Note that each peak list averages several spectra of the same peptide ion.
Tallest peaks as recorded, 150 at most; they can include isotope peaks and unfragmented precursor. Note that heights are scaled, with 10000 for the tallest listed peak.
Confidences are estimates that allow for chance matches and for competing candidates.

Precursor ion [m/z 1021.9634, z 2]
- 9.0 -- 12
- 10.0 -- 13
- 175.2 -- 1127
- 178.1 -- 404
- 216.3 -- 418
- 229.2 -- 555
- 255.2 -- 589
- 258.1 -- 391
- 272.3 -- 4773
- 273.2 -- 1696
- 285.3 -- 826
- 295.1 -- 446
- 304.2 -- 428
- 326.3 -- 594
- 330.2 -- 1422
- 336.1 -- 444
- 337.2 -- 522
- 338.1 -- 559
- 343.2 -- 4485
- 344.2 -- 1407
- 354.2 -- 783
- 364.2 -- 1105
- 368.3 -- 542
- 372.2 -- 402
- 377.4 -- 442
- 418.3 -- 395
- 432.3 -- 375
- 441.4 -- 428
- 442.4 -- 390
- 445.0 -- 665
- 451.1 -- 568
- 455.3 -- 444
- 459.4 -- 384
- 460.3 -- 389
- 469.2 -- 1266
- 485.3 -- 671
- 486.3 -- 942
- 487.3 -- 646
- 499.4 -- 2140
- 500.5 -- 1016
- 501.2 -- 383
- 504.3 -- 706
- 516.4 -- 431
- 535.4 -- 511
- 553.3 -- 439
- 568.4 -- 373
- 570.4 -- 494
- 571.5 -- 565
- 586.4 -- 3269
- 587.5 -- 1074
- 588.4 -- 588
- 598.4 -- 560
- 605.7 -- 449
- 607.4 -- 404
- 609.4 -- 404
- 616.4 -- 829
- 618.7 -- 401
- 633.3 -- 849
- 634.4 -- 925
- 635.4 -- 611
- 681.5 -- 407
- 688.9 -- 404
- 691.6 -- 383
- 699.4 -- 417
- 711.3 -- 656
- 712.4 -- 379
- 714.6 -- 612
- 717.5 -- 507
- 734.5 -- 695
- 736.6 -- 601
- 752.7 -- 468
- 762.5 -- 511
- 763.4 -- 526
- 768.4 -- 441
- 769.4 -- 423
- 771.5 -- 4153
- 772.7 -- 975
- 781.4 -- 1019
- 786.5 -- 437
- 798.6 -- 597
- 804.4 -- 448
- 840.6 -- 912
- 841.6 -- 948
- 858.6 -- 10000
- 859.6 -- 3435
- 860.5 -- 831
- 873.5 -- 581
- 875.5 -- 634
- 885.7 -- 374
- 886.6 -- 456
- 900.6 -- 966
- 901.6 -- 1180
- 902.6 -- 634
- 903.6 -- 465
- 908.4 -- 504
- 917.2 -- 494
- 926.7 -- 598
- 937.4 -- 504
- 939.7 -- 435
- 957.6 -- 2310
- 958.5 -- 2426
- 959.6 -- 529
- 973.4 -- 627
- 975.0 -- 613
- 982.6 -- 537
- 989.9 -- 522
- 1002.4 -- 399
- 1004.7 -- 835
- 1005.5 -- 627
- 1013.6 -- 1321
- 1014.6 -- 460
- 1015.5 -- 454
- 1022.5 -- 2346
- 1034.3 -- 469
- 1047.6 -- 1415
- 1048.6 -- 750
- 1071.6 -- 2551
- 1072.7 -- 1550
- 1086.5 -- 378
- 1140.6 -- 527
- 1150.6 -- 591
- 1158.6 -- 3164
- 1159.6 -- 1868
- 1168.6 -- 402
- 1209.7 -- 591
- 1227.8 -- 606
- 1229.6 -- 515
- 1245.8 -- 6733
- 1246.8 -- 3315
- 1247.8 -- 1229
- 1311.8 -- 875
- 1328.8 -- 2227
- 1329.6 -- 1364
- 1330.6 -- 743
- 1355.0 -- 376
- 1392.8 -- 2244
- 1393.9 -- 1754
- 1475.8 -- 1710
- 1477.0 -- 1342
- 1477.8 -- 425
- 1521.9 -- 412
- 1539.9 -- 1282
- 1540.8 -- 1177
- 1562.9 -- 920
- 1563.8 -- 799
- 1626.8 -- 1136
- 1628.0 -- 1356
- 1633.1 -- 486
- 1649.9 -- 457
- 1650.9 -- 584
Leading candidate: GGNTSSFM[+15.9949]SSNVSGQSGVAPR
Confidence in the match: very strong
Molecular formula: C81H131N27O33S; Theoretical neutral mass: 2041.9123 Da; Intensity explained: 53%
Peak annotations: 175.2 [y1], 229.2 [b3], 272.3 [y2], 326.3 [y3-NH3], 330.2 [b4], 343.2 [y3], 442.4 [y4], 486.3 [b6-H2O], 499.4 [y5], 504.3 [b6], 568.4 [y6-H2O], 586.4 [y6], 587.5 [y6 isotope], 633.3 [b7-H2O], 634.4 [b7-NH3], 714.6 [y7], 771.5 [y8], 772.7 [y8 isotope], 781.4 [b8-NH3], 840.6 [y9-H2O], 841.6 [y9-NH3], 858.6 [y9], 859.6 [y9 isotope], 939.7 [y10-H2O], 957.6 [y10], 1071.6 [y11], 1072.7 [y11 isotope], 1086.5 [b11], 1140.6 [y12-H2O], 1158.6 [y12], 1159.6 [y12 isotope], 1168.6 [b12-NH3], 1227.8 [y13-H2O], 1245.8 [y13], 1246.8 [y13 isotope], 1329.6 [b14], 1330.6 [b14 isotope], 1392.8 [y14], 1393.9 [y14 isotope], 1539.9 [y15], 1540.8 [y15 isotope], 1626.8 [y16], 1628.0 [y16 isotope]

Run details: Organism: Zea mays. Fragmentation: HCD. Fragments were measured at unit resolution, so match them within 0.5 m/z.